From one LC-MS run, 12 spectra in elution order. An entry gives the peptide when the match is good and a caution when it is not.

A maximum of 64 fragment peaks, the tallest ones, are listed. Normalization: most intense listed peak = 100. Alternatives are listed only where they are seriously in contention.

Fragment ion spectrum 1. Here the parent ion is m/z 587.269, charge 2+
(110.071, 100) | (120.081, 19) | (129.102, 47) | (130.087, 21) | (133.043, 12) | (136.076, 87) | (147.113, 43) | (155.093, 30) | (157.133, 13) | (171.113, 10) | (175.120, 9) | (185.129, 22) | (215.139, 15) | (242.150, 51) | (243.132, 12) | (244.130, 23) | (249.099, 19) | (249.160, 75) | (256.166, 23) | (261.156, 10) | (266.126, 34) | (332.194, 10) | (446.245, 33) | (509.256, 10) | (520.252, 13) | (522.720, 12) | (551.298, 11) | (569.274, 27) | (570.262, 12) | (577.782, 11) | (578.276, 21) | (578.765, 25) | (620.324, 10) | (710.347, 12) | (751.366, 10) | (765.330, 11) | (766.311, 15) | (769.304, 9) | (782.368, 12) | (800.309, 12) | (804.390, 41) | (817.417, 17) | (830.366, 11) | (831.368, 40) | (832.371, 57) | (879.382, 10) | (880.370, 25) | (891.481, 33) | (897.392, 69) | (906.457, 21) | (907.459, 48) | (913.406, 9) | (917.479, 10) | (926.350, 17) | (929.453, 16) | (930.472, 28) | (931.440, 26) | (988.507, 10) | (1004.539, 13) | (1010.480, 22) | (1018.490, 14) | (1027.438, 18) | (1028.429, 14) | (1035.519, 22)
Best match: none found
Precursor neutral mass: 1172.523 Da

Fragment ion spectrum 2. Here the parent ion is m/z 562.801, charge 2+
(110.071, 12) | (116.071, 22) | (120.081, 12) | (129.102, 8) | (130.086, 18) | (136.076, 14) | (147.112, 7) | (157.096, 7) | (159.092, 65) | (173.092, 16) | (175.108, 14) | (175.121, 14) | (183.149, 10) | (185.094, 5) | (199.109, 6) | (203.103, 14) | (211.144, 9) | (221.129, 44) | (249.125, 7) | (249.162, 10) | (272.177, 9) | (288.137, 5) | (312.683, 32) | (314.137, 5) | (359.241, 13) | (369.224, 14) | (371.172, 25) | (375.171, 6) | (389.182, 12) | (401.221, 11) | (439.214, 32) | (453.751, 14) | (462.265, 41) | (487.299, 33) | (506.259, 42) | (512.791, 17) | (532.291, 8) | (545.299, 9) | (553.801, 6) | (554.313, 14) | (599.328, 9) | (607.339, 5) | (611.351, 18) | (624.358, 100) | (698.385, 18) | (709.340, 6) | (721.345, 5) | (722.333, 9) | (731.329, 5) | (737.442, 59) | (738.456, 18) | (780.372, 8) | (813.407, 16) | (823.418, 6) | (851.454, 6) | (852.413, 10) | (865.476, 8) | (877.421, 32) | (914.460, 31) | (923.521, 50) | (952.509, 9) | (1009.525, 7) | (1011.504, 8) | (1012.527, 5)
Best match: LPTDSPIPER
Confidence in the match: 98%
Share of listed intensity explained: 15% | Cleavages seen: 6 of 9 | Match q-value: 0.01 | Precursor neutral mass: 1123.587 Da
Fragment assignments: 175.12 (y1), 183.15 (a2), 211.14 (b2), 506.26 (y9^2+), 553.80 (precursor-18^2+), 611.35 (y5), 698.39 (y6), 813.41 (y7), 914.46 (y8), 1011.50 (y9)

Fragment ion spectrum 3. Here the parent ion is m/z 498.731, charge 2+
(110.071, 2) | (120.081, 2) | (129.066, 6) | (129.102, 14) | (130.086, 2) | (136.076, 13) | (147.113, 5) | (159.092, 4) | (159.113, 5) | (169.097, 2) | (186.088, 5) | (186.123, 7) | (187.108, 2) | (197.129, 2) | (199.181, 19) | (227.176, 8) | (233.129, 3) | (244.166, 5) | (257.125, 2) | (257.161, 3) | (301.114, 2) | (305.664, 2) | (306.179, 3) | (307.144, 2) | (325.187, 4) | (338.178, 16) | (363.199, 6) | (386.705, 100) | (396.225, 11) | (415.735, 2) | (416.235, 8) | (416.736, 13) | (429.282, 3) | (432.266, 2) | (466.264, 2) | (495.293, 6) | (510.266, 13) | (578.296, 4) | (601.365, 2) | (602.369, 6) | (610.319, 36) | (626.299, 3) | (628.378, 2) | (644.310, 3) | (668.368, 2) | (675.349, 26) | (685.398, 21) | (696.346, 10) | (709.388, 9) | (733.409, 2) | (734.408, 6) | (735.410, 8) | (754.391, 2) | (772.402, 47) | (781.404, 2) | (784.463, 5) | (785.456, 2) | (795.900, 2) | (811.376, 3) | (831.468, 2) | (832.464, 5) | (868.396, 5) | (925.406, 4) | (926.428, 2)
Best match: unidentified
Precursor neutral mass: 995.447 Da

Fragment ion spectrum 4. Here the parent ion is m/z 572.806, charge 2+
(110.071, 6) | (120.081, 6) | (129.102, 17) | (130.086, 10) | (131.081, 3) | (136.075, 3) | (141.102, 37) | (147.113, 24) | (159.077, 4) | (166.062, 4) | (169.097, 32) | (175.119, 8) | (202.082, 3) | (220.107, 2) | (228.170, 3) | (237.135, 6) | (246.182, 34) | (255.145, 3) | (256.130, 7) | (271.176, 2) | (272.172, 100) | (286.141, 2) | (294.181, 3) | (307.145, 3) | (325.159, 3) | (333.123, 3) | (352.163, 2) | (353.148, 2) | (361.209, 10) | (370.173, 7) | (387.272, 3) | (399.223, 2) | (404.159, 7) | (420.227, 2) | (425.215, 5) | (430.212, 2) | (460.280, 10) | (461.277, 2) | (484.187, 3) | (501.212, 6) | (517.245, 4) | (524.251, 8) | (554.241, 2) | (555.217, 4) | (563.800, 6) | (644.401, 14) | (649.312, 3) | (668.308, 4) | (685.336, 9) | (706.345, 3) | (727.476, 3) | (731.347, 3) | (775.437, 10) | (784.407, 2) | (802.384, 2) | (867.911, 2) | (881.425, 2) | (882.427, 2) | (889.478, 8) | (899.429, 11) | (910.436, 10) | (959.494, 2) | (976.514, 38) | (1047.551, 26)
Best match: none found
Precursor neutral mass: 1143.597 Da

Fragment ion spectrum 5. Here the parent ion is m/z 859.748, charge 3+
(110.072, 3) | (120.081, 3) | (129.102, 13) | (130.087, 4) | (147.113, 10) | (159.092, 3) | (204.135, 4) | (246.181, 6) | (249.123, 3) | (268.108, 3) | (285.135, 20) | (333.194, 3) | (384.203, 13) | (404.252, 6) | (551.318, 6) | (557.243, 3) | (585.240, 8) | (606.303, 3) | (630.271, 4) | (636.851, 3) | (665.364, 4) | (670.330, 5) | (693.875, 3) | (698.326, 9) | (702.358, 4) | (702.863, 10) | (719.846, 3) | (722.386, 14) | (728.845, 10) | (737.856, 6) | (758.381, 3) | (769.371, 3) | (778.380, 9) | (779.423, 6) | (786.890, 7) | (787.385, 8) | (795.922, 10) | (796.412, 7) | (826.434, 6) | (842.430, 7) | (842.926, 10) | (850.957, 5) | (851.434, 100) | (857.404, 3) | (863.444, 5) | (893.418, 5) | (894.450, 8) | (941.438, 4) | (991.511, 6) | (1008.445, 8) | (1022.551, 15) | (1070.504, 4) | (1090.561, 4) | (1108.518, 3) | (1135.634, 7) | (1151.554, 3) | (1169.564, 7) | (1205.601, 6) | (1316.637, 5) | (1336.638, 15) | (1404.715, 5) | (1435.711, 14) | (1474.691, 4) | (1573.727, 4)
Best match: none found
Precursor neutral mass: 2576.222 Da
Seems to contain ions of: EFGGGHIKDEVFGTVK (2+), giving 147.11 (y1), 246.18 (y2), 404.25 (y4), 551.32 (y5), 585.24 (b6), 698.33 (b7), 894.45 (y8), 1022.55 (y9), 1135.63 (y10), 1169.56 (b11), 1474.69 (b14)

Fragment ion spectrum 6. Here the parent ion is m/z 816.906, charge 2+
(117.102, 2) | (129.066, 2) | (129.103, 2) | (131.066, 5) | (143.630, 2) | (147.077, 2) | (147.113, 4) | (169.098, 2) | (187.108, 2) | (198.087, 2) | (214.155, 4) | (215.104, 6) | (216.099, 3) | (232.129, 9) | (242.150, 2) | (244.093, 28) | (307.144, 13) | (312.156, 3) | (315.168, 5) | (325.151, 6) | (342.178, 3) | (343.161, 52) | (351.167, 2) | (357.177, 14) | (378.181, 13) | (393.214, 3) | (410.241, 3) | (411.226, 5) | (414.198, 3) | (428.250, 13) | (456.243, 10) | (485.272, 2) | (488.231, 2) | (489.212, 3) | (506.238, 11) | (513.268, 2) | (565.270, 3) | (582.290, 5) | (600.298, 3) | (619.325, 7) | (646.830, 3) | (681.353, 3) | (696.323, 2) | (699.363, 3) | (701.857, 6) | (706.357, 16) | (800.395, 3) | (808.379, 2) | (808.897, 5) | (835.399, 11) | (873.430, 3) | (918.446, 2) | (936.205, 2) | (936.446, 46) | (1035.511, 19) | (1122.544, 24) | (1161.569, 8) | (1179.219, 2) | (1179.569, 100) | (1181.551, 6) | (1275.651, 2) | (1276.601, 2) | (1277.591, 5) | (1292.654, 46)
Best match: no confident match
Precursor neutral mass: 1631.797 Da
Seems to contain ions of: VNQIGSVTESLQAC(cam)K (2+), giving 147.11 (y1), 307.14 (y2), 342.18 (b3), 378.18 (y3), 506.24 (y4), 619.33 (y5), 706.36 (y6), 835.40 (y7), 936.45 (y8), 1035.51 (y9), 1122.54 (y10), 1179.57 (y11), 1292.65 (y12)

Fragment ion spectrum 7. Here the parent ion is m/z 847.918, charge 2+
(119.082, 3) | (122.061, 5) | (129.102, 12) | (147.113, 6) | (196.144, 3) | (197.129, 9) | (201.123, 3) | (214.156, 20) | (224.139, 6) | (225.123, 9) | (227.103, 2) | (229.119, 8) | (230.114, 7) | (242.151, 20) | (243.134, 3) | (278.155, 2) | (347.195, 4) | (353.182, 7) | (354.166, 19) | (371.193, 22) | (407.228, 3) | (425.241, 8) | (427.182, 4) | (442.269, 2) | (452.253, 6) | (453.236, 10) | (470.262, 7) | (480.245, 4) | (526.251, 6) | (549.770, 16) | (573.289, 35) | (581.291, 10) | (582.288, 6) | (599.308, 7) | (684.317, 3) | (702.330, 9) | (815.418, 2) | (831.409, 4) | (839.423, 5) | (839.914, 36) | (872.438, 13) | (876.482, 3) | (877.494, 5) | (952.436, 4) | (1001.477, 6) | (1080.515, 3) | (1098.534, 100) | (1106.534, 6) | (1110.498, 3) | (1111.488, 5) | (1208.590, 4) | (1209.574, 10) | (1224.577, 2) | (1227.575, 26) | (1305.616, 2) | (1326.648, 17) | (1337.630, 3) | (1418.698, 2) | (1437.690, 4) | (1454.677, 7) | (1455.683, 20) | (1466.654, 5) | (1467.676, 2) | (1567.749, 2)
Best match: KLTELSMQDEELMK
Confidence in the match: 30%
Close rivals: QLLDTSDIQGEEFAK as its M+1 isotope - 25%
Another sequence also explains some of the peaks.
Precursor neutral mass: 1693.821 Da
Fragment assignments, taking the likeliest candidate: 129.10 (y1-18), 147.11 (y1), 278.16 (y2), 839.42 (precursor-17^2+), 1110.50 (y9)

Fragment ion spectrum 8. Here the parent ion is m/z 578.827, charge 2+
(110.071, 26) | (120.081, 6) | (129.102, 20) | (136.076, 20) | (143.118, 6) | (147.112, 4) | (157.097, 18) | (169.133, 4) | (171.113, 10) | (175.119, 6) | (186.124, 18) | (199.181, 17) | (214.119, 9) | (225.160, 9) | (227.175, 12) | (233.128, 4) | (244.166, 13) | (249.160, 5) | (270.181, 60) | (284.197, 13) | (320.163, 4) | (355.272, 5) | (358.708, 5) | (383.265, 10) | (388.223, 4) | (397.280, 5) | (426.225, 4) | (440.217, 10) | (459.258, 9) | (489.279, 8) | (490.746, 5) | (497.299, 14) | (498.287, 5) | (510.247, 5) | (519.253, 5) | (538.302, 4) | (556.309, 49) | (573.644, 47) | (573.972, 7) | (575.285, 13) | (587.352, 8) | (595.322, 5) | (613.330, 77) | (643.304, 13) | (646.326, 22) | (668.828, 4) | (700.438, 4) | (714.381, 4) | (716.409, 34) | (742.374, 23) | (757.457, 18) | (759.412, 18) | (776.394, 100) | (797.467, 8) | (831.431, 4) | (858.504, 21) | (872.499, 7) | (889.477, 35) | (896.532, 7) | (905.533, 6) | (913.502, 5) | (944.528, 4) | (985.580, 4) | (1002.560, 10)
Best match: YPVGVHFLPK
Confidence in the match: 50%
Precursor neutral mass: 1155.639 Da
Fragment assignments: 110.07 (immonium H), 120.08 (immonium F), 129.10 (y1-18), 136.08 (immonium Y), 147.11 (y1), 233.13 (a2), 244.17 (y2), 497.30 (y9^2+), 797.47 (y7), 896.53 (y8), 913.50 (b8)
Apparently also in the isolation window: LRDEEVHTGLGELLR (3+), giving 175.12 (y1), 587.35 (y5), 643.30 (b5), 700.44 (y6), 742.37 (b6), 757.46 (y7), 858.50 (y8)

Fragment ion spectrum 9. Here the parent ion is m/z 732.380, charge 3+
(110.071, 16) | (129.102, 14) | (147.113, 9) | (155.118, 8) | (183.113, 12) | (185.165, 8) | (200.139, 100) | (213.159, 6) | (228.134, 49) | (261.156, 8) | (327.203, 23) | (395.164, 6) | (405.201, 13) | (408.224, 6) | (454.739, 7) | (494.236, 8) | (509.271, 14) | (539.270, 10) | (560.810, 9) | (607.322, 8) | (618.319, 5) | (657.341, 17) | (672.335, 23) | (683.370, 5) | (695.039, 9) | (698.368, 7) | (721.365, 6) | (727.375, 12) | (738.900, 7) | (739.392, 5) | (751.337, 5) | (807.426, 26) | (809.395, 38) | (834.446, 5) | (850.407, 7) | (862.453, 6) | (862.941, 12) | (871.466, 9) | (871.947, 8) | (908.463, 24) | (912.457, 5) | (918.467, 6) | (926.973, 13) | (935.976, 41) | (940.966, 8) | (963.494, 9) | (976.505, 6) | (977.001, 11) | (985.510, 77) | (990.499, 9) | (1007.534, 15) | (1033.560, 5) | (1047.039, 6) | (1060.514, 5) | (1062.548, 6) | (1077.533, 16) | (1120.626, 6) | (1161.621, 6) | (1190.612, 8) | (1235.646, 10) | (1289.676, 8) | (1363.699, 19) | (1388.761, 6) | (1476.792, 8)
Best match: no reliable match
Precursor neutral mass: 2194.118 Da
Seems to contain ions of: NLVEQHIQDIVVHYTFNK (3+), giving 147.11 (y1), 228.13 (b2), 261.16 (y2), 327.20 (b3), 408.22 (y3), 509.27 (y4), 672.34 (y5), 721.37 (b6), 809.40 (y6), 834.45 (b7), 908.46 (y7), 1007.53 (y8), 1077.53 (b9), 1190.61 (b10), 1235.65 (y10), 1363.70 (y11), 1388.76 (b12), 1476.79 (y12)

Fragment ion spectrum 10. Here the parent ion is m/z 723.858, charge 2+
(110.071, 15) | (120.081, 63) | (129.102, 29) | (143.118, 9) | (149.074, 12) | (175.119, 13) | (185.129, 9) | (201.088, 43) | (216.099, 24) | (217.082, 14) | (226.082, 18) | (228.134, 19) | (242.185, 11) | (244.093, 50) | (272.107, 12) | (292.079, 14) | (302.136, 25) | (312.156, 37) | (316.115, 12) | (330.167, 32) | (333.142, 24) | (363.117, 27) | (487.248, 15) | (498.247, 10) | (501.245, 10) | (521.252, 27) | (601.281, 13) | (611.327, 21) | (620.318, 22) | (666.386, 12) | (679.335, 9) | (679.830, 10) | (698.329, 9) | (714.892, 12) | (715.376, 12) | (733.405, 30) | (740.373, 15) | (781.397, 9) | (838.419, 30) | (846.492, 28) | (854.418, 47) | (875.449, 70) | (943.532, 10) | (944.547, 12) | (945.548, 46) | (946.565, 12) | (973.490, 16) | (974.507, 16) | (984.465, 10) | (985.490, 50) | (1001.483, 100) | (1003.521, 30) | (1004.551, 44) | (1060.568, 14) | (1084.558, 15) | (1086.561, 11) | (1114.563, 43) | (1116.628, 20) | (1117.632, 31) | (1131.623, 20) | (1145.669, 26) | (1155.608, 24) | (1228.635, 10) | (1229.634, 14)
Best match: no peptide assigned
Precursor neutral mass: 1445.701 Da

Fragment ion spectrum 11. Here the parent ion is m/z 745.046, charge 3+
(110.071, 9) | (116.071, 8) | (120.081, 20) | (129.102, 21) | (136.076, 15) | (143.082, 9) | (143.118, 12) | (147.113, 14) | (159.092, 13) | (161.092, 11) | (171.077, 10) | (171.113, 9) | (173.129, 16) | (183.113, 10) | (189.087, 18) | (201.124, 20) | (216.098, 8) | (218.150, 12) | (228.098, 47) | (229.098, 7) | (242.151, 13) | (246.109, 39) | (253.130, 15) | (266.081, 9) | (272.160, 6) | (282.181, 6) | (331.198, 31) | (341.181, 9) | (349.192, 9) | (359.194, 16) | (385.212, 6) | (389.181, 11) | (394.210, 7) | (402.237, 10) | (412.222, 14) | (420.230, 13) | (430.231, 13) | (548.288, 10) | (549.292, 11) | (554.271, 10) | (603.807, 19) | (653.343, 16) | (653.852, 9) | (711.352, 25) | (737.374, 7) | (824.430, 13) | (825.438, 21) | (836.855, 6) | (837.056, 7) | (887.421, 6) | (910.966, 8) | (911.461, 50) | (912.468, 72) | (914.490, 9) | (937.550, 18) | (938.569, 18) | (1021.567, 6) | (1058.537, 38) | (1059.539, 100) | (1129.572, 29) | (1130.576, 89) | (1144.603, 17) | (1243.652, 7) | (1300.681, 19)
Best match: no peptide assigned
Precursor neutral mass: 2232.116 Da
Seems to contain ions of: STGLAFSLYQAMAK (2+), giving 147.11 (y1), 189.09 (b2), 218.15 (y2), 246.11 (b3), 349.19 (y3), 359.19 (b4), 420.23 (y4), 430.23 (b5), 548.29 (y5), 711.35 (y6), 824.43 (y7), 911.46 (y8), 1058.54 (y9), 1129.57 (y10)

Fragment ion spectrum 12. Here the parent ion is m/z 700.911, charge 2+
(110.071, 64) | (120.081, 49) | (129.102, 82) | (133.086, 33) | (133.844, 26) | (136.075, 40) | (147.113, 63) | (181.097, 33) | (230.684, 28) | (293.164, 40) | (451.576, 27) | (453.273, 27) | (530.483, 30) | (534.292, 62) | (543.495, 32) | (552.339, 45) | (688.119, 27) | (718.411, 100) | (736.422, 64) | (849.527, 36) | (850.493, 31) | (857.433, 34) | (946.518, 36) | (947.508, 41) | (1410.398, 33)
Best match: no confident match
Precursor neutral mass: 1399.807 Da

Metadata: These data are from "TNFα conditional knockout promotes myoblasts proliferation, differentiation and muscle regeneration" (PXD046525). Sampled organism(s): Mus musculus. Sample conditions: material: primary myoblasts; genotype: floxed control (Tnf flox); time: 2 days differentiation; extract: cytoplasmic protein fraction. Digested with trypsin. Note that the data were acquired on Orbitrap Exploris 480 with HCD fragmentation.